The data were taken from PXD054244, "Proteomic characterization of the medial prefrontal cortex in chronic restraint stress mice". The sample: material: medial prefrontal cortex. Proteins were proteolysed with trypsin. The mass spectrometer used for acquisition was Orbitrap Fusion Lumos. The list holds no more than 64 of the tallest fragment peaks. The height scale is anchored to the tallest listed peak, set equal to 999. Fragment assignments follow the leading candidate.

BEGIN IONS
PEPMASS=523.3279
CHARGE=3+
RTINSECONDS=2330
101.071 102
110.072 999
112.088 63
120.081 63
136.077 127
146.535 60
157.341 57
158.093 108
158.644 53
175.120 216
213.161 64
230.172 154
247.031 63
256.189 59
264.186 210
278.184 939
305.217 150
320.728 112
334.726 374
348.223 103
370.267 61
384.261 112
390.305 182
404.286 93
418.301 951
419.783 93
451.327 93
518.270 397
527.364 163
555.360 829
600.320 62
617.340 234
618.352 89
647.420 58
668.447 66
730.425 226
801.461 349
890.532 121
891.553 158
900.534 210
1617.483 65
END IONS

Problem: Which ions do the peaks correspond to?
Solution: 101.071 is Q immonium, 110.072 is H immonium, 112.088 is R-NH3 immonium, 158.093 is y1-NH3, 175.120 is y1, 213.161 is int(LV), 278.184 is b2²⁺, 305.217 is tag ion, 334.726 is b3²⁺, 384.261 is b4²⁺, 390.305 is a1, 418.301 is b1, 419.783 is b5²⁺, 518.270 is y5, 527.364 is a2, 555.360 is b2, 600.320 is y6-NH3, 617.340 is y6, 668.447 is b3, 730.425 is y7, 801.461 is y8, 900.534 is y9

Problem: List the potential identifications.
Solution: [+304.2071]-LHLVALVGTQGR 99%

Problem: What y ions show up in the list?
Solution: y1, y5, y6, y7, y8 and y9.

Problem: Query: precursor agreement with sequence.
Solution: We calculate m/z 523.3250, so the error is +5.6 ppm.